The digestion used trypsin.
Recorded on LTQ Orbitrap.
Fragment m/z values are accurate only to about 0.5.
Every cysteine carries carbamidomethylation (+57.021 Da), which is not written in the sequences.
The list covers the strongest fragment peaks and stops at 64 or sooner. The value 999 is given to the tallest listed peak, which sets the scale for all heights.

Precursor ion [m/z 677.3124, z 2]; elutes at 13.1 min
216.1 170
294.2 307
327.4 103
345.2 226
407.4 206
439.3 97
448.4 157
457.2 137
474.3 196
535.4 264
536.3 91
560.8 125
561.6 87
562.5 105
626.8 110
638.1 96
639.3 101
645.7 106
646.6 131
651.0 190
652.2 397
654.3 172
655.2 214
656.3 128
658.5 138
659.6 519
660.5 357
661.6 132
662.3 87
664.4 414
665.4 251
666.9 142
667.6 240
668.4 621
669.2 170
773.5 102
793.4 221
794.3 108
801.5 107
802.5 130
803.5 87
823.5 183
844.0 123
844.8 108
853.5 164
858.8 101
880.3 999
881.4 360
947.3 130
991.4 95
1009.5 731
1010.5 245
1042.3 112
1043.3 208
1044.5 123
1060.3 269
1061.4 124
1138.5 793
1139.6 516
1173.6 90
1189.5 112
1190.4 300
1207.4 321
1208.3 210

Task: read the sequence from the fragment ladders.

Precursor m/z = 677.3124, charge = 2+, neutral mass = 1352.610 Da.

y ladder as read from the C-terminus, with water plus a proton (19.018) as the base:
y2 294.2: +275.2 = maybe C(+57.02) + D, or F + K/Q, or K/Q + M(+15.99); order not shown
y3 407.4: +113.2 = L/I
y4 535.4: +128.0 = K/Q
y5 664.4: +129.0 = E
y6 793.4: +129.0 = E
y7 880.3: +86.9 = S
y8 1009.5: +129.2 = E
y9 1138.5: +129.0 = E
Gap from the last y ion to MH+: 215.1 = maybe K/Q + S, or N + T; order not shown

b series, N-terminal residue first, counted from a proton (1.007):
b2 216.1: +215.1 = maybe K/Q + S, or N + T; order not shown
b3 345.2: +129.1 = E
b4 474.3: +129.1 = E
b 947.3: +473.0 = residues not identified by this step
b 1060.3: +113.0 = L/I
b 1207.4: +147.1 = F
Remainder from the last b ion to MH+ minus water: 128.2 = K/Q

From these steps alone: {215.1}EESEE(K/Q)LF(K/Q). L stands for leucine or isoleucine, which have the same mass.

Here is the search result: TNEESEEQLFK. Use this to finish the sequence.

Gap 215.1 -> TN (215.091)
The whole peptide comes to 1352.610 Da, against 1352.610 measured.

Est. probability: 0.99
Fragment ions:
b2	216.1
y2	294.2
b3	345.2
y3	407.4
b4-NH3	457.2
b4	474.3
y4	535.4
y4 iso1	536.3
y10^2	626.8
y5	664.4
parent-H2O^2	668.4
y6	793.4
y6 iso1	794.3
y7	880.3
y7 iso1	881.4
b8	947.3
y8	1009.5
y8 iso1	1010.5
b9-H2O	1042.3
b9	1060.3
b9 iso1	1061.4
y9	1138.5
y9 iso1	1139.6
b10-H2O	1189.5
b10	1207.4
b10 iso1	1208.3